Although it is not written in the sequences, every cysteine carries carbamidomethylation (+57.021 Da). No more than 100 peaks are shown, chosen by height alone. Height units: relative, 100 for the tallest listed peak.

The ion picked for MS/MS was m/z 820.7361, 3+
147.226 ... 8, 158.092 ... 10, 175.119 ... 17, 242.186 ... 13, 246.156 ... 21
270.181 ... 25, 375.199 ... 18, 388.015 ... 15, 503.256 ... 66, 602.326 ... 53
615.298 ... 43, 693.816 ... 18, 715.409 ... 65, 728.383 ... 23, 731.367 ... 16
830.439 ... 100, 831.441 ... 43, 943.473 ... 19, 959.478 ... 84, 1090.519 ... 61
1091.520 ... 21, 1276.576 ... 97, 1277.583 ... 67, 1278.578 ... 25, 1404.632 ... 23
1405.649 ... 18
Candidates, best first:
1. (+27.99)-KLETDISQIQGEMEDIVQEAR (60%)
2. K(+27.99)LETDISQIQGEMEDIVQEAR (30%)
The peaks do not settle the modification site.
Assigned peaks (first sequence): y1 = 175.119; y2 = 246.156; y3 = 375.199; y4 = 503.256; y5 = 602.326; y6 = 715.409; y7 = 830.439; y8 = 959.478; y9 = 1090.519; y11 = 1276.576; y12 = 1404.632; b2 = 270.181; b5 = 615.298; b6 = 728.383; b8 = 943.473; y1-17 = 158.092; y12-18(2+) = 693.816; a2 = 242.186; y7 M+1 = 831.441; y9 M+1 = 1091.520; y11 M+1 = 1277.583; y11 M+2 = 1278.578

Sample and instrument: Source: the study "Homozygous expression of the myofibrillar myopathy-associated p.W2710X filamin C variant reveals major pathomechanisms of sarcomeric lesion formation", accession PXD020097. The sample under study is from Mus musculus. Conditions of this sample: material: soleus muscle fiber sarcoplasm, laser-microdissected; extract: tryptic digest. Protease: trypsin. Measured on Q Exactive.